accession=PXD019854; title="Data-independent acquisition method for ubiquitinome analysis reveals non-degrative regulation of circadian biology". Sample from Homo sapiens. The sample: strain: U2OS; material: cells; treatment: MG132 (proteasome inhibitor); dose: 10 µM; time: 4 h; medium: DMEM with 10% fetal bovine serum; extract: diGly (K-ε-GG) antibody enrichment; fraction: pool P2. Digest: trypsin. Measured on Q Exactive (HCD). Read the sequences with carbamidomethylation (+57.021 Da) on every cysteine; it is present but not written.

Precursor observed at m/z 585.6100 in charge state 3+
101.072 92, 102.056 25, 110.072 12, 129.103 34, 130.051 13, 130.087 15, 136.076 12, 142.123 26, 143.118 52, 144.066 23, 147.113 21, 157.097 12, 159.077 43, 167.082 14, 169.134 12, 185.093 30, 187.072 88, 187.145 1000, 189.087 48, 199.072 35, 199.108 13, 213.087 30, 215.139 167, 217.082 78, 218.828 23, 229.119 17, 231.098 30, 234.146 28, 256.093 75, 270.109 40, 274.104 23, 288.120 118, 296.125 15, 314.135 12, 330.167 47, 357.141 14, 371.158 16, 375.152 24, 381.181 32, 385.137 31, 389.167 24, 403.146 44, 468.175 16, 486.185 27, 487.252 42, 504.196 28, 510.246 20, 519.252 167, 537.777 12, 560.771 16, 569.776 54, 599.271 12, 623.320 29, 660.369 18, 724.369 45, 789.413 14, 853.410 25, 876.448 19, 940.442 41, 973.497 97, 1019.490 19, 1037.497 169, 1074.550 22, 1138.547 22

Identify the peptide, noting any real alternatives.
TLDTGETPSETK[+114.0429]M[+15.9949]SK
Assignment confidence: secure, 99%

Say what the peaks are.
{"102.056": "immonium E", "129.103": "y_1-H2O", "130.087": "y_1-NH3", "147.113": "y_1", "157.097": "int PS-CO", "159.077": "int TG", "167.082": "int PS-H2O", "185.093": "int PS", "187.072": "int GE", "187.145": "a_2", "189.087": "int DT-CO", "199.072": "int DT-H2O", "199.108": "int TP", "213.087": "int ET-H2O", "215.139": "b_2", "217.082": "int DT", "229.119": "int LD", "231.098": "int ET", "234.146": "y_2", "256.093": "int DTG-H2O", "270.109": "int TGE-H2O", "274.104": "int DTG", "288.120": "int TGE", "296.125": "int PSE-H2O", "314.135": "int PSE", "330.167": "b_3", "381.181": "y_3", "389.167": "int TGET", "403.146": "int DTGE", "487.252": "y_8-CH4SO 2+", "510.246": "y_8-H2O 2+", "519.252": "y_8 2+", "537.777": "y_9-CH4SO 2+", "560.771": "y_9-H2O 2+", "569.776": "y_9 2+", "599.271": "b_6-H2O", "623.320": "y_4", "660.369": "y_5-CH4SO", "724.369": "y_5", "789.413": "y_6-CH4SO", "853.410": "y_6", "876.448": "y_7-CH4SO", "940.442": "y_7", "973.497": "y_8-CH4SO", "1019.490": "y_8-H2O", "1037.497": "y_8", "1074.550": "y_9-CH4SO", "1138.547": "y_9"}